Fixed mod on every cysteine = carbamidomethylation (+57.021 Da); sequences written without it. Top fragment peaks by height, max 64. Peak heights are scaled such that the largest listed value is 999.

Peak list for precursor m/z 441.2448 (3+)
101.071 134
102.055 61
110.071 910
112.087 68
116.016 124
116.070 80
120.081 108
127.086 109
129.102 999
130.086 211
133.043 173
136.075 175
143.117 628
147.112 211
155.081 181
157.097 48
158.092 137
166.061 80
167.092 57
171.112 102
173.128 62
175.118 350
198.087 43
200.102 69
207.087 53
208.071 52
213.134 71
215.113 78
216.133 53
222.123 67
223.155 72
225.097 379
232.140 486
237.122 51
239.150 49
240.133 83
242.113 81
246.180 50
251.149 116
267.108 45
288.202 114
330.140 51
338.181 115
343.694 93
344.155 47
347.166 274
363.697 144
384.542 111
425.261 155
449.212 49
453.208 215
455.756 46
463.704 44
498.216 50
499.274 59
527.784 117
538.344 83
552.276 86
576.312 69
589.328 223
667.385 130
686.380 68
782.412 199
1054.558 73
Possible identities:
#1 AVPGSKDELHLR (prob. 99%)
Modifications: none
Chemical formula: C57H96N18O18
Error: -1.8 ppm
Backbone bonds with an ion: 10 of 11
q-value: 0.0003
Source protein: Glycosylation-dependent cell adhesion molecule 1 (Glycam1, Q04807)
Protein's organism: Rattus norvegicus
Specificity: one end was not made by the enzyme
Stretches of unproven order: A1-V2
Marked peaks:
imm E	102.055
imm H	110.071
imm R-NH3	112.087
a2	143.117
y1-NH3	158.092
b2	171.112
y1	175.118
y3++	213.134
int(PGS)	242.113
y2	288.202
y10+++	384.542
y3	425.261
y7++	455.756
y8++	499.274
y9++	527.784
y4	538.344
y10++	576.312
y5	667.385
y6	782.412
y9	1054.558

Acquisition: This one is from Rattus norvegicus. Digestion enzyme: trypsin.